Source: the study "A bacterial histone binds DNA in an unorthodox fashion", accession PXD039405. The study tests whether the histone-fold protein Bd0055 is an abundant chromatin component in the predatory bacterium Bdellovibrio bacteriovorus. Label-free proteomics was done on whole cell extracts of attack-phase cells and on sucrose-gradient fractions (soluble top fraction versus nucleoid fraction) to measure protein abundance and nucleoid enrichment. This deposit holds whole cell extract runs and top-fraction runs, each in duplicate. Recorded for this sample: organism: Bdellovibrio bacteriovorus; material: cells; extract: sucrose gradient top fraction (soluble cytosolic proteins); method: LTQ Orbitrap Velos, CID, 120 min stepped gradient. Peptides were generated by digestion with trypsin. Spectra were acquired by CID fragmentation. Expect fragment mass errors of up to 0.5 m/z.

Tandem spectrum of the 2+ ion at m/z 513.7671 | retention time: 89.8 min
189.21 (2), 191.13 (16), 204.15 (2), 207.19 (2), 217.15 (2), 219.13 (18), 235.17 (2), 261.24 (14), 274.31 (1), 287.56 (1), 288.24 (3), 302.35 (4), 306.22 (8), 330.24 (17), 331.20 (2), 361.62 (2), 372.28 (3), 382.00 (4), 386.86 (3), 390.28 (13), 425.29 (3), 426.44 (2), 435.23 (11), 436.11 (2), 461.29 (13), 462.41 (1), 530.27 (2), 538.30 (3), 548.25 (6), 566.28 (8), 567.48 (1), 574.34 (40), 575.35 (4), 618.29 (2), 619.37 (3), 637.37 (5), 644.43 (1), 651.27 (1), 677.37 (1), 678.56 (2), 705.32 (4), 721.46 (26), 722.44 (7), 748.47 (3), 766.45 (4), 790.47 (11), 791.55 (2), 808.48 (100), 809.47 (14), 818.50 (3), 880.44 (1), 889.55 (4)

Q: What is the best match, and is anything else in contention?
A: {"AFSFIAEGGK": "99%"}

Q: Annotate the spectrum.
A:
| m/z | ion |
|---|---|
| 204.15 | y2 |
| 261.24 | y3 |
| 390.28 | y4 |
| 461.29 | y5 |
| 574.34 | y6 |
| 721.46 | y7 |
| 808.48 | y8 |
| 219.13 | b2 |
| 306.22 | b3 |
| 566.28 | b5 |
| 637.37 | b6 |
| 766.45 | b7 |
| 880.44 | b9 |
| 372.28 | y4-H2O |
| 790.47 | y8-H2O |
| 288.24 | b3-H2O |
| 435.23 | b4-H2O |
| 548.25 | b5-H2O |
| 619.37 | b6-H2O |
| 748.47 | b7-H2O |
| 191.13 | a2 |
| 425.29 | a4 |
| 538.30 | a5 |
| 436.11 | b4-H2O 13C |
| 462.41 | y5 13C |
| 567.48 | b5 13C |
| 575.35 | y6 13C |
| 722.44 | y7 13C |
| 809.47 | y8 13C |

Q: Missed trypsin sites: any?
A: No missed sites.

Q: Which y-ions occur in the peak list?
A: y2, y3, y4, y5, y6, y7 and y8.

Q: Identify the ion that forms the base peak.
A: The peak at m/z 808.48 comes from y8, that is, the last 8 residues (SFIAEGGK), charge 1+.

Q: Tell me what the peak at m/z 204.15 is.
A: The peak at m/z 204.15 is assigned to y2, which represents the last 2 residues (GK), charge 1+.